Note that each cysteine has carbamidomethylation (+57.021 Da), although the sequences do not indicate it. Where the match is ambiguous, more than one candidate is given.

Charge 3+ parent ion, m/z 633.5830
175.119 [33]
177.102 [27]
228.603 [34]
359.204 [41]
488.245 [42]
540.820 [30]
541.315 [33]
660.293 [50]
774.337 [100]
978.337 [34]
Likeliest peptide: DCERCEAGFNGDESPR
ID confidence: 0.90
Calculated mass: 1897.7319 Da
From protein: Penicillin-binding protein 1A (pbpY, A0A0H3C958)
Neutral mass: 1897.727 Da
Order taken from the database: D1-G8, G11-D12, S14-P15
Assignments: 175.119 y1 | 359.204 y3 | 488.245 y4 | 660.293 y6 | 774.337 y7 | 978.337 b8

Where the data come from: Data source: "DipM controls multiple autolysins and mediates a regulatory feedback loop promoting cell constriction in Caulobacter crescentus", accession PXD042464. Sampled organism(s): Caulobacter vibrioides. Experimental condition: strain: NA1000 derivative; material: cells; extract: anti-FLAG co-immunoprecipitation after formaldehyde crosslinking. The proteins were cleaved with trypsin. Acquired on Q Exactive Plus with HCD.